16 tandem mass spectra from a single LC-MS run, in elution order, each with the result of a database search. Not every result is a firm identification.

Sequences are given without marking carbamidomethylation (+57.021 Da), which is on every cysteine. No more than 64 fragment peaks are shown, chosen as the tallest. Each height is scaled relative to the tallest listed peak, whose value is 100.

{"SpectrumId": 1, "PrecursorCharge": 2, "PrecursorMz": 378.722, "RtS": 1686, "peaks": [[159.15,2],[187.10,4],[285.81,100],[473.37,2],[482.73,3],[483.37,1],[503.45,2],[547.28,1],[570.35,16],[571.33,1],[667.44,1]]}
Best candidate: VSPVAQR, 90%
Labelled peaks: a2 = 159.15 | b2 = 187.10 | y5++ = 285.81 | y5 = 570.35 | y5 isotope = 571.33

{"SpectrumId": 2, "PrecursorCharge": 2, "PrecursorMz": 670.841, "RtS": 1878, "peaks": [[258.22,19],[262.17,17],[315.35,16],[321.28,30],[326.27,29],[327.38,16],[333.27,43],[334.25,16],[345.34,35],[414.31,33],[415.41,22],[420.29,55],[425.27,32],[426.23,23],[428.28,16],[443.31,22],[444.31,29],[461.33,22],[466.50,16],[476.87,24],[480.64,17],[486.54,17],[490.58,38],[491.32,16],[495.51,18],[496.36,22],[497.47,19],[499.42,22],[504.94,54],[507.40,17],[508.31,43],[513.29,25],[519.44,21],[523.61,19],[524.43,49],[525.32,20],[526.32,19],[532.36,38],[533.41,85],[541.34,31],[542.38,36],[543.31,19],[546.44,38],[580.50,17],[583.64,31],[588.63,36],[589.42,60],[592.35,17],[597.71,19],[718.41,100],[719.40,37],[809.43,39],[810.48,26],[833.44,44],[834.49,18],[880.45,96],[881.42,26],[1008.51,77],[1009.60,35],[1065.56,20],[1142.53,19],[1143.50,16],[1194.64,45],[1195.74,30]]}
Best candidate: LTHRDWAQGEK, 99%
Labelled peaks: y2-H2O = 258.22 | y3 = 333.27 | y4-H2O = 443.31 | y4-NH3 = 444.31 | y4 = 461.33 | b4-NH3 = 491.32 | y8++ = 495.51 | b8++ = 504.94 | b4 = 508.31 | y5 = 532.36 | b9++ = 533.41 | y6 = 718.41 | y6 isotope = 719.40 | b6 = 809.43 | b6 isotope = 810.48 | y7 = 833.44 | y7 isotope = 834.49 | b7 = 880.45 | b7 isotope = 881.42 | b8 = 1008.51 | b8 isotope = 1009.60 | b9 = 1065.56 | b10 = 1194.64 | b10 isotope = 1195.74

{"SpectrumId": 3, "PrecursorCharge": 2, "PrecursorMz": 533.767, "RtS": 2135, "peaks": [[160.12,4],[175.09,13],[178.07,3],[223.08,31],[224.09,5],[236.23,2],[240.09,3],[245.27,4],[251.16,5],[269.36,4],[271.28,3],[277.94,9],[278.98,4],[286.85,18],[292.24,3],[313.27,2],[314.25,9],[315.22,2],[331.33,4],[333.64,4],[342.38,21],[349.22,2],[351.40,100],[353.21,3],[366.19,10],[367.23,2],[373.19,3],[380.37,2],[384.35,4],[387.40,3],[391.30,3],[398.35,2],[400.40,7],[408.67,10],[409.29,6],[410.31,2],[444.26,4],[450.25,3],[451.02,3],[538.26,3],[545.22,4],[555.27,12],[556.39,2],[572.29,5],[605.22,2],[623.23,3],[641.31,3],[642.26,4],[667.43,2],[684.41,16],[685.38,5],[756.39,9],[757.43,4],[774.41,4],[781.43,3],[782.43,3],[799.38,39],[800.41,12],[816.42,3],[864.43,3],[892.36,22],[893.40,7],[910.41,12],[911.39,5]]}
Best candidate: SYDEQIRR, 99%
Labelled peaks: y1 = 175.09 | a2 = 223.08 | b2 = 251.16 | y4++ = 286.85 | y2-H2O = 313.27 | y2-NH3 = 314.25 | y2 = 331.33 | y5-H2O++ = 342.38 | y5++ = 351.40 | b3 = 366.19 | b3 isotope = 367.23 | y6++ = 408.67 | y3 = 444.26 | y4-NH3 = 555.27 | y4-NH3 isotope = 556.39 | y4 = 572.29 | b5-H2O = 605.22 | b5 = 623.23 | y5-NH3 = 684.41 | y5-NH3 isotope = 685.38 | y6-NH3 = 799.38 | y6-NH3 isotope = 800.41 | y6 = 816.42 | a7 = 864.43 | b7 = 892.36 | b7 isotope = 893.40

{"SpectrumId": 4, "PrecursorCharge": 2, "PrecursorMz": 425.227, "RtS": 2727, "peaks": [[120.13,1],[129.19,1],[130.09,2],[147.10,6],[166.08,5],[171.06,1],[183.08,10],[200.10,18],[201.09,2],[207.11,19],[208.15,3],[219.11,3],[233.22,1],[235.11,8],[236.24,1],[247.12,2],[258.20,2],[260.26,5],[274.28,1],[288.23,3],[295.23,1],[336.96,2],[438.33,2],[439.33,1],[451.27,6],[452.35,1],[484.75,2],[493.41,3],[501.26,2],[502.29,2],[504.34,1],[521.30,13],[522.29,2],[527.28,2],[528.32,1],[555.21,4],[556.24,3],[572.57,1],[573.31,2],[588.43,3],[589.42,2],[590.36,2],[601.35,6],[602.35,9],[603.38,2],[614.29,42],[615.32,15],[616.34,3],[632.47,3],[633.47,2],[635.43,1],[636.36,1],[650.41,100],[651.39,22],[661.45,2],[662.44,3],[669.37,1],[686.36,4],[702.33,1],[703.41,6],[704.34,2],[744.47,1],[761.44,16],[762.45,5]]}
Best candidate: AQENFIK, 90%
Labelled peaks: y1-NH3 = 130.09 | y1 = 147.10 | b2-NH3 = 183.08 | b2 = 200.10 | y2 = 260.26 | y4 = 521.30 | y4 isotope = 522.29 | b5-NH3 = 573.31 | b5 = 590.36 | y5 = 650.41 | y5 isotope = 651.39 | b6-NH3 = 686.36 | b6 = 703.41 | b6 isotope = 704.34 | y6-NH3 = 761.44 | y6-NH3 isotope = 762.45

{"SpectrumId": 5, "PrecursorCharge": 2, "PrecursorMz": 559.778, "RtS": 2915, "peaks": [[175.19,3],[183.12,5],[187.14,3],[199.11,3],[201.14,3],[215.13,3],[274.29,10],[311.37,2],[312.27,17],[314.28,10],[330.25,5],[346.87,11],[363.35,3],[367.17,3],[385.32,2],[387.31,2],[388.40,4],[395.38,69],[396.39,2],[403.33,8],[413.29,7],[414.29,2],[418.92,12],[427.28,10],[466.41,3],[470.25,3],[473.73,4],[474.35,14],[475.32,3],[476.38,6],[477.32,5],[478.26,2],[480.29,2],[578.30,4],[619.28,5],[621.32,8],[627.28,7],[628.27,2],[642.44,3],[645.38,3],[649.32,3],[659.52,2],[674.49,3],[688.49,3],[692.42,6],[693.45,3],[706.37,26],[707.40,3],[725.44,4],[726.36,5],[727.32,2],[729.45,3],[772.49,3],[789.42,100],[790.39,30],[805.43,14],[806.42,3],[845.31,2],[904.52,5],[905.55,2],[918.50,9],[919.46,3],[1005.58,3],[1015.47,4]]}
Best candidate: LSEPAM(+15.99)AEVR, 99%
Labelled peaks: y1 = 175.19 | b2-H2O = 183.12 | b2 = 201.14 | y2 = 274.29 | b3-H2O = 312.27 | b3 = 330.25 | y6++ = 346.87 | y3-H2O = 385.32 | y7++ = 395.38 | y3 = 403.33 | b4 = 427.28 | y4 = 474.35 | y4 isotope = 475.32 | b5-H2O = 480.29 | y5 = 621.32 | b6-H2O = 627.28 | b6-H2O isotope = 628.27 | b6 = 645.38 | y6-H2O = 674.49 | y6 = 692.42 | y6 isotope = 693.45 | y7-NH3 = 772.49 | y7 = 789.42 | y7 isotope = 790.39 | y8 = 918.50 | y8 isotope = 919.46 | y9 = 1005.58

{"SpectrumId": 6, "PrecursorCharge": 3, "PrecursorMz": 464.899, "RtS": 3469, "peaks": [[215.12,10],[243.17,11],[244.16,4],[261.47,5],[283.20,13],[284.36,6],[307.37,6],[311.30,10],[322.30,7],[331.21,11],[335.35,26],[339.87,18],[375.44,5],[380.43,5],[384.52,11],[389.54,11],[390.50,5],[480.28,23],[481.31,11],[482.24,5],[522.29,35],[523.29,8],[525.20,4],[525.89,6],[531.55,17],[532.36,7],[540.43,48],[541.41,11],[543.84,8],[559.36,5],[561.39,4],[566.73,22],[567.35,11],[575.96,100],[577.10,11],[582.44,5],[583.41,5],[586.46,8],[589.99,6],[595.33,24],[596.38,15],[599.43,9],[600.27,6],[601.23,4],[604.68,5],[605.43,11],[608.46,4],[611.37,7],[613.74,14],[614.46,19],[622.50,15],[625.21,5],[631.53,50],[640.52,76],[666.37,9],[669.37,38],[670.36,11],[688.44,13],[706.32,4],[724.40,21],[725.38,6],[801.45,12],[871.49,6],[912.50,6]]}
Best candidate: IETHSGVFIM(+15.99)DK, 99%
Labelled peaks: a2 = 215.12 | b2 = 243.17 | y5++ = 335.35 | y10+++ or y6++ = 384.52 | y4 = 522.29 | y4 isotope = 523.29 | y9++ = 525.20 | b10++ or y10-H2O++ = 566.73 | y10++ = 575.96 | b6 = 625.21 | y11-H2O++ = 631.53 | y11++ = 640.52 | y5 = 669.37 | y5 isotope = 670.36 | b7 = 724.40 | b7 isotope = 725.38 | b8 = 871.49 | y8 = 912.50

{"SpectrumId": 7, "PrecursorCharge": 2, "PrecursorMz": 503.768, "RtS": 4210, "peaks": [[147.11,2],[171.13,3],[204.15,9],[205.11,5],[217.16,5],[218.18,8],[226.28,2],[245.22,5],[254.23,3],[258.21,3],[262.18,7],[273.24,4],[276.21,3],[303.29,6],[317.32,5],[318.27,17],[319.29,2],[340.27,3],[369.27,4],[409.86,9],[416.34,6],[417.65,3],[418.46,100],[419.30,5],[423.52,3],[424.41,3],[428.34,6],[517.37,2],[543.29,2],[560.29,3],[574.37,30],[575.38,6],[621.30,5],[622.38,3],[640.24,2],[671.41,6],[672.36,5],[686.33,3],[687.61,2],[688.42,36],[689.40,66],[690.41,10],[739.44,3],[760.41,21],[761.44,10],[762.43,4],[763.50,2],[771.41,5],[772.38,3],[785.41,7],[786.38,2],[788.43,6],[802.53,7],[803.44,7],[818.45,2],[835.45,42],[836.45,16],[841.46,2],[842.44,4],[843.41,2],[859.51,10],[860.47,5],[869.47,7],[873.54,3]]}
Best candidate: M(+15.99)GLDGTLVGK, 99%
Labelled peaks: y1 = 147.11 | y2 = 204.15 | b2 = 205.11 | y3 = 303.29 | b3 = 318.27 | y4 = 416.34 | y5 = 517.37 | y6 = 574.37 | y6 isotope = 575.38 | y7-H2O = 671.41 | b7-H2O = 686.33 | y7 = 689.40 | y7 isotope = 690.41 | y8 = 802.53 | b8 = 803.44 | y9-H2O = 841.46 | y9 = 859.51 | b9 = 860.47

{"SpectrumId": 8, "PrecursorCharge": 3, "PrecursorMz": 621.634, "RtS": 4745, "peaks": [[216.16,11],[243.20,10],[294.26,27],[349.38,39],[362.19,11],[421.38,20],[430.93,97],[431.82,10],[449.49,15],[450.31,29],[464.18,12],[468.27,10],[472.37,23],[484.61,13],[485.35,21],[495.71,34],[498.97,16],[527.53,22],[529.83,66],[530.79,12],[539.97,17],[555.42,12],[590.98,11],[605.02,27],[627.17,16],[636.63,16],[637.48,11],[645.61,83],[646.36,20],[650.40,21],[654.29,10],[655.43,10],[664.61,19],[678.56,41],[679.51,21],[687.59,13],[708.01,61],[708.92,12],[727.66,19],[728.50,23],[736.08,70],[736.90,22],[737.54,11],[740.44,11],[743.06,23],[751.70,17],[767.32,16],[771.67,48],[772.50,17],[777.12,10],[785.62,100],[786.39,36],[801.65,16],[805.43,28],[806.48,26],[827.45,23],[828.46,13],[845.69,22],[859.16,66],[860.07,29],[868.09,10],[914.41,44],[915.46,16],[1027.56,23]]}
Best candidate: DMDPDRRGDAGLNGVFK, 98%
Labelled peaks: y2 = 294.26 | b3 = 362.19 | y12+++ = 430.93 | y4 = 450.31 | b8++ = 472.37 | b9++ = 529.83 | y12++ = 645.61 | b12++ = 650.40 | b14++ = 736.08 | y14++ = 751.70 | b15++ = 785.62 | y8 = 805.43 | b16++ = 859.16

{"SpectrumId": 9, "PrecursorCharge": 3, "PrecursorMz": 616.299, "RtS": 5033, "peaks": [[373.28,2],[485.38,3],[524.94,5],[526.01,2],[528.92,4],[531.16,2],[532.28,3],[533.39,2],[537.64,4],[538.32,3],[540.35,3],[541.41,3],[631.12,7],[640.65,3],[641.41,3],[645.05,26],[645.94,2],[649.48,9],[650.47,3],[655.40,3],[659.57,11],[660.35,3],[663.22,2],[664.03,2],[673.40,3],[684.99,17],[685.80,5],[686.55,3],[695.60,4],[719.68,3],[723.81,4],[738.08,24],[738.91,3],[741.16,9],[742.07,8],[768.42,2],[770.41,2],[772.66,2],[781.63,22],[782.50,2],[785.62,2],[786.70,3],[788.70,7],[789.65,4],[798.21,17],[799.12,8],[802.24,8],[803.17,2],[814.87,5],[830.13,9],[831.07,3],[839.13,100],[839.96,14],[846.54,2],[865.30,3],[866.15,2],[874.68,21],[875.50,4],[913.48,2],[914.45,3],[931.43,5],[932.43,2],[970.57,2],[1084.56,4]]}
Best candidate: VADSWGYQTALDAQHGK, 99%
Labelled peaks: b4 = 373.28 | y12++ = 645.05 | y6 = 655.40 | y13++ = 738.08 | y7 = 768.42 | y14++ = 781.63 | y15-H2O++ = 830.13 | y15++ = 839.13 | y16++ = 874.68

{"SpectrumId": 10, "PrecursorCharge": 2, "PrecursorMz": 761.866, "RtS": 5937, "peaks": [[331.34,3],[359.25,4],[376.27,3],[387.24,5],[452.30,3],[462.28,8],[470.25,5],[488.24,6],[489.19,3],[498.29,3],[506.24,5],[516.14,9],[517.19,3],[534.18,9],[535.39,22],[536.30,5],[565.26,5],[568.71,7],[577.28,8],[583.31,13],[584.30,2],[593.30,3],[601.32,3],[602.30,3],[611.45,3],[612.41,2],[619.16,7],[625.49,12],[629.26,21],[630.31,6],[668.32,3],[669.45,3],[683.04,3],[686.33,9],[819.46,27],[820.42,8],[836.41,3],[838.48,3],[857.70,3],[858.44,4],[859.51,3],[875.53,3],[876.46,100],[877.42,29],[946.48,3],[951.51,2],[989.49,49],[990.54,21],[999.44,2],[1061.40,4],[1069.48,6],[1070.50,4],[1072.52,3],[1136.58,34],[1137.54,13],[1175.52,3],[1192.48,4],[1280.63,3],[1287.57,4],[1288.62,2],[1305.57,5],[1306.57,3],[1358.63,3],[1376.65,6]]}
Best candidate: GTDIM(+15.99)LGGNADMLAK, 99%
Labelled peaks: y3 = 331.34 | a4 = 359.25 | b4 = 387.24 | y4 = 462.28 | a5 = 506.24 | b5-H2O = 516.14 | b5 = 534.18 | y5 = 577.28 | y12++ = 625.49 | b6-H2O = 629.26 | y13++ = 683.04 | b7-H2O = 686.33 | y8 = 819.46 | y8 isotope = 820.42 | b9 = 875.53 | y9 = 876.46 | y9 isotope = 877.42 | b10 = 946.48 | y10 = 989.49 | y10 isotope = 990.54 | b11 = 1061.40 | y11 = 1136.58 | y11 isotope = 1137.54 | b12-NH3 = 1175.52 | b12 = 1192.48 | b13-H2O = 1287.57 | b13 = 1305.57 | b13 isotope = 1306.57 | b14-H2O = 1358.63 | b14 = 1376.65

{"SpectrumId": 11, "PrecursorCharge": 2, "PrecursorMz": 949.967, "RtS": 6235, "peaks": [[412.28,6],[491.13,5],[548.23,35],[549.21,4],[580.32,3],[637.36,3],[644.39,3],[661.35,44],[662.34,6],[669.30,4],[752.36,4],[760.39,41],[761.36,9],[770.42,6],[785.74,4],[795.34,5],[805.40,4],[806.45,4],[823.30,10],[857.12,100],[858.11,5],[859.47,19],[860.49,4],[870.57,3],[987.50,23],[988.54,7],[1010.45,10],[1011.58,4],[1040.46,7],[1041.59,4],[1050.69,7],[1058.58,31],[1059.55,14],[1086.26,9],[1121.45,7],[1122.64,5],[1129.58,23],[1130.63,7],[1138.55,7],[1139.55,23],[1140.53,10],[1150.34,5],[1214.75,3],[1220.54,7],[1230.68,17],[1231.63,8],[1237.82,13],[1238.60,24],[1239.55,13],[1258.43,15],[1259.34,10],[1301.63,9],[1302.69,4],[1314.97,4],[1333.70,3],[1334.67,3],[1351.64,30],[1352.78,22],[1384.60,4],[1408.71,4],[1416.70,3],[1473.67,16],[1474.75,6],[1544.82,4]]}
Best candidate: DAPAAGDATAAQVVLGNDSR, 99%
Labelled peaks: y4 = 491.13 | y5 = 548.23 | y5 isotope = 549.21 | b7-H2O = 580.32 | y6-NH3 = 644.39 | y6 = 661.35 | y6 isotope = 662.34 | b8 = 669.30 | b9-H2O = 752.36 | y7 = 760.39 | y7 isotope = 761.36 | b9 = 770.42 | b10-H2O = 823.30 | y18++ = 857.12 | y8 = 859.47 | y8 isotope = 860.49 | y9 = 987.50 | y9 isotope = 988.54 | b12 = 1040.46 | y10 = 1058.58 | y10 isotope = 1059.55 | b13-H2O = 1121.45 | y11 = 1129.58 | y11 isotope = 1130.63 | b13 = 1139.55 | b13 isotope = 1140.53 | b14-H2O = 1220.54 | y12 = 1230.68 | y12 isotope = 1231.63 | b14 = 1238.60 | b14 isotope = 1239.55 | y13 = 1301.63 | y13 isotope = 1302.69 | b15-H2O = 1333.70 | b15 = 1351.64 | b15 isotope = 1352.78 | b16 = 1408.71 | y14 = 1416.70 | y15 = 1473.67 | y15 isotope = 1474.75 | y16 = 1544.82

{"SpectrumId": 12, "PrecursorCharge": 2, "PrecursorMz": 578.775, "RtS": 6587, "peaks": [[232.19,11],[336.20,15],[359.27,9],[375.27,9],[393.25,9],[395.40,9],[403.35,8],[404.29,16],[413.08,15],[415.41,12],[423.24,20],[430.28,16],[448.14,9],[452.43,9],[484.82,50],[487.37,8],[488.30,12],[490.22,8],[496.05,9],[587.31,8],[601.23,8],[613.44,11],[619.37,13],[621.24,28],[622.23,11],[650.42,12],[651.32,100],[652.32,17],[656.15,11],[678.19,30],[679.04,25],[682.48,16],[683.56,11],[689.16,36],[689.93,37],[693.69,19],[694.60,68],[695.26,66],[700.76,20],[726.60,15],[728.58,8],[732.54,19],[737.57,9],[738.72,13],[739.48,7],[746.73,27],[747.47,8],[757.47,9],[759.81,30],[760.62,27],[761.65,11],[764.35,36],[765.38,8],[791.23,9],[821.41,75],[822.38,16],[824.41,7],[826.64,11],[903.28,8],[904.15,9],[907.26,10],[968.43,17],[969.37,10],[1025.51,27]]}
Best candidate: MGFGLLDM(+15.99)EK, 99%
Labelled peaks: b3 = 336.20 | b4 = 393.25 | y3 = 423.24 | y8++ = 484.82 | b5-H2O = 488.30 | b6-H2O = 601.23 | b6 = 619.37 | y5 = 651.32 | y5 isotope = 652.32 | y6 = 764.35 | y6 isotope = 765.38 | y7 = 821.41 | y7 isotope = 822.38 | y8 = 968.43 | y8 isotope = 969.37 | y9 = 1025.51

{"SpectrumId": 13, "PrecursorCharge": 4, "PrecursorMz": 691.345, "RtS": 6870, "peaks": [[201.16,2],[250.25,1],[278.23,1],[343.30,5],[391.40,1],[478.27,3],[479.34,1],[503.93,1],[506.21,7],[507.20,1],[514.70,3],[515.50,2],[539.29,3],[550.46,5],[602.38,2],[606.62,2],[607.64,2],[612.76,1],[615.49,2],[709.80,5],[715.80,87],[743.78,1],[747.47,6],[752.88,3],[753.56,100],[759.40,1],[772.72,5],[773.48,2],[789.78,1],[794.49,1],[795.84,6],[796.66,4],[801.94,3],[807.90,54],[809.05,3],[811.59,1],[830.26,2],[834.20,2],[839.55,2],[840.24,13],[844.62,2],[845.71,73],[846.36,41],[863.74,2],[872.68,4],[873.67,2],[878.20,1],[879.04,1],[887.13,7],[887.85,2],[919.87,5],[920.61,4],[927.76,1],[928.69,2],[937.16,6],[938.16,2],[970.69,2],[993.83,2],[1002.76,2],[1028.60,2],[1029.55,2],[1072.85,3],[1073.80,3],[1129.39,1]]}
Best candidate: DINYLSALEEAGHHIAPAARDEAGNK, 99%
Labelled peaks: a2 = 201.16 | b3 = 343.30 | b4 = 506.21 | b4 isotope = 507.20 | y11++ = 550.46 | b5-NH3 = 602.38 | y21+++ = 715.80 | y16++ = 807.90 | y24+++ = 845.71 | y18++ = 937.16 | y10 = 1028.60 | y10 isotope = 1029.55

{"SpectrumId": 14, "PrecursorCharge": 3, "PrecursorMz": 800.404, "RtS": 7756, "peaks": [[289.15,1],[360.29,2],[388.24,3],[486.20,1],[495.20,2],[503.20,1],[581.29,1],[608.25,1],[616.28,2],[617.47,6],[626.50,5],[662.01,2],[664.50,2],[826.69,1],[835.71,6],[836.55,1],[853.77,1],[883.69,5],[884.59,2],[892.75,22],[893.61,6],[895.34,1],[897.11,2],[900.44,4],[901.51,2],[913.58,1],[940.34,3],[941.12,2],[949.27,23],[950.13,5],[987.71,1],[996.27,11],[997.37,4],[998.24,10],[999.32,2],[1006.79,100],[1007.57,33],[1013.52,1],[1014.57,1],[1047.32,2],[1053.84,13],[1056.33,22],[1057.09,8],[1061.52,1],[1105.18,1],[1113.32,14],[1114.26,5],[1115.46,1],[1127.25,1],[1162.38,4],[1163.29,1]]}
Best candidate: SSNVDLNTVFAHTIEYIGAGYK, 99%
Labelled peaks: b4 = 388.24 | y11-H2O++ = 617.47 | y11++ = 626.50 | y12++ = 662.01 | y15++ = 835.71 | y16++ = 892.75 | y8 = 900.44 | y8 isotope = 901.51 | y17++ = 949.27 | y18++ = 1006.79 | y19++ = 1056.33 | y20++ = 1113.32

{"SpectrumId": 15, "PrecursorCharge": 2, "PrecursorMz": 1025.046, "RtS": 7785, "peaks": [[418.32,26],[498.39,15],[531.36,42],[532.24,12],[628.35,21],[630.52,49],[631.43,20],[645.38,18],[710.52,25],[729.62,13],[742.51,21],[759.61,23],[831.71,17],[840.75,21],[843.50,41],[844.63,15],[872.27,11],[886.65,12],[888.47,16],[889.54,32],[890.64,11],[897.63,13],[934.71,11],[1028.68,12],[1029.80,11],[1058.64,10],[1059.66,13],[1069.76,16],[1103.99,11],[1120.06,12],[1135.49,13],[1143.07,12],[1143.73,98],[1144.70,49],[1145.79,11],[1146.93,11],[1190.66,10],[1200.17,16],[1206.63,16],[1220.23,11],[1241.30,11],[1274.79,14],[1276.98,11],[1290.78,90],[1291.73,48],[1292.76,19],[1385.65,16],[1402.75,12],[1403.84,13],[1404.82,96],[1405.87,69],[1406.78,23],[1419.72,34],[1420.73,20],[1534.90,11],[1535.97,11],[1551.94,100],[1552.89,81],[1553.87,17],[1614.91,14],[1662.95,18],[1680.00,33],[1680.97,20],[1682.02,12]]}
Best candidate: AGQIQFNFDNANVVLSALK, 99%
Labelled peaks: y4 = 418.32 | b5 = 498.39 | y5 = 531.36 | y5 isotope = 532.24 | b6-NH3 = 628.35 | y6 = 630.52 | y6 isotope = 631.43 | b6 = 645.38 | y7 = 729.62 | b7-NH3 = 742.51 | y15++ = 840.75 | y8 = 843.50 | y8 isotope = 844.63 | b8-H2O = 888.47 | b8-NH3 = 889.54 | b8-NH3 isotope = 890.64 | y10 = 1028.68 | b10 = 1135.49 | y11 = 1143.73 | y11 isotope = 1144.70 | b11 = 1206.63 | y12 = 1290.78 | y12 isotope = 1291.73 | b13-NH3 = 1402.75 | b13-NH3 isotope = 1403.84 | y13 = 1404.82 | y13 isotope = 1405.87 | b13 = 1419.72 | b13 isotope = 1420.73 | y14-NH3 = 1534.90 | y14-NH3 isotope = 1535.97 | y14 = 1551.94 | y14 isotope = 1552.89 | b15-NH3 = 1614.91 | y15-NH3 = 1662.95 | y15 = 1680.00 | y15 isotope = 1680.97

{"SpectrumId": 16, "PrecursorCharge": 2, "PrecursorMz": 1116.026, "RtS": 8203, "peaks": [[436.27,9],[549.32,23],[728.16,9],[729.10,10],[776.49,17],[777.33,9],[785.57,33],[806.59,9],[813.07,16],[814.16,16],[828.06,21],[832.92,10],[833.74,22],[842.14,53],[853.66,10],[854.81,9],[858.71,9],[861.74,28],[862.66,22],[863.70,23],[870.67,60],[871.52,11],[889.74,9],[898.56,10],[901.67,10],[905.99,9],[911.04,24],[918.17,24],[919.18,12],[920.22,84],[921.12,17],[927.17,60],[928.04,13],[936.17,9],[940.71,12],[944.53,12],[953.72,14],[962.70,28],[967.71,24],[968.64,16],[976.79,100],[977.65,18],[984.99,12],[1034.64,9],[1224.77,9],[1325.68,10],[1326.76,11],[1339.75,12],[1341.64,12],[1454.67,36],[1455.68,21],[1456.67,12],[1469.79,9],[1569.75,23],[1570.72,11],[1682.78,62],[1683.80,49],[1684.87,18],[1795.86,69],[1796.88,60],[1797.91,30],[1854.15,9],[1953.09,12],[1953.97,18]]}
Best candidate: LDGAEYLM(+15.99)MREEDILGVFN, 50% / LDGAEYLMM(+15.99)REEDILGVFN, 40%
Localization is not certain.
Labelled peaks (best match): y4 = 436.27 | y5 = 549.32 | b13++ = 785.57 | b14++ = 842.14 | b15++ = 898.56 | b16++ = 927.17 | b17++ = 976.79 | b11 = 1325.68 | b12 = 1454.67 | b12 isotope = 1455.68 | y12 = 1469.79 | b13 = 1569.75 | b13 isotope = 1570.72 | b14 = 1682.78 | b14 isotope = 1683.80 | b15 = 1795.86 | b15 isotope = 1796.88

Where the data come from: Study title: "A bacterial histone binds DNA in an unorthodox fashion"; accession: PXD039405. Recorded for this sample: organism: Bdellovibrio bacteriovorus; material: cells; extract: sucrose gradient top fraction (soluble cytosolic proteins); method: LTQ Orbitrap Velos, CID, 120 min stepped gradient. Protease for the digest: trypsin. Which fragmentation method? CID. The fragment scans are low resolution (about ±0.5 m/z).